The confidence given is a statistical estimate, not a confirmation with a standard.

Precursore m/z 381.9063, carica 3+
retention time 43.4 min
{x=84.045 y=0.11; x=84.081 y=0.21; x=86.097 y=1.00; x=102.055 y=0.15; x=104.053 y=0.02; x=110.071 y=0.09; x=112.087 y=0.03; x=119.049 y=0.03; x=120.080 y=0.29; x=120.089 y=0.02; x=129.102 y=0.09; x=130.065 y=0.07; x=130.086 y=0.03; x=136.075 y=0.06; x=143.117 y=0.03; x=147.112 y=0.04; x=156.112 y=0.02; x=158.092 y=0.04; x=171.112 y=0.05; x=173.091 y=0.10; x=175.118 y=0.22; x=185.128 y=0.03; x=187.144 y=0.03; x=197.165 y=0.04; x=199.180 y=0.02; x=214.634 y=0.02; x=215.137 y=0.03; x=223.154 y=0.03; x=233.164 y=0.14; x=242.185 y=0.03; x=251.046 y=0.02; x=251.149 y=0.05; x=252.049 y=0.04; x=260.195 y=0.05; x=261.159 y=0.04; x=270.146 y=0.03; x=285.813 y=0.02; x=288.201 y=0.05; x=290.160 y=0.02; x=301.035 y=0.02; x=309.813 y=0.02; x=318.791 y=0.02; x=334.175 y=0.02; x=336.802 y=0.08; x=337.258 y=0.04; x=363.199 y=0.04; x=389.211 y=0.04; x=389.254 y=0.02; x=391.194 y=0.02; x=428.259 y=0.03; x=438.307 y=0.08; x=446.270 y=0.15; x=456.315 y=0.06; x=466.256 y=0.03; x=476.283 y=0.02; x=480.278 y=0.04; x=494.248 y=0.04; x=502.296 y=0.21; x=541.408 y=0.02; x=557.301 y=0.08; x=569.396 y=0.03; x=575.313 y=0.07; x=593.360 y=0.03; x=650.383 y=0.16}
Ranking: {"KLLTLEGTLR": 0.99}
Modifications: none
Chemical formula: C51H94N14O15
Explained intensity: 52%
Backbone bonds with an ion: 6 of 9
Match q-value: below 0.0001
Taxon: Nitrospira moscoviensis
Annotation: 84.05 -> E-H2O immonium | 84.08 -> K-NH3 immonium | 86.10 -> L/I immonium | 102.06 -> E immonium | 112.09 -> R-NH3 immonium | 158.09 -> y1-NH3 | 175.12 -> y1 | 187.14 -> int. LT-CO | 214.63 -> y4-H2O 2+ | 215.14 -> int. LT | 242.19 -> b2 | 288.20 -> y2 | 337.26 -> b3-H2O | 428.26 -> y4-H2O | 438.31 -> b4-H2O | 446.27 -> y4 | 456.32 -> b4 | 541.41 -> a5 | 557.30 -> y5-H2O | 569.40 -> b5 | 575.31 -> y5

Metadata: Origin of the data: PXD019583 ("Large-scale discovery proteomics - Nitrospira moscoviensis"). The sample analysed here came from Nitrospira moscoviensis. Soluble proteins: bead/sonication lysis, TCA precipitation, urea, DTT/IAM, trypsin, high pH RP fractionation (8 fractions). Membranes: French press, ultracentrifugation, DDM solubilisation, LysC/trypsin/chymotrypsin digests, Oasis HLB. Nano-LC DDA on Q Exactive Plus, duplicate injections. Recorded for this sample: run type: fraction series; strain: M-1; genome: NZ_CP011801.1; material: cells; medium: NOB mineral salts medium with nitrite; setting: membrane bioreactor, steady state; extract: soluble protein fraction, high pH reversed-phase fractionated; fraction: high pH fraction 6. Digestion: trypsin.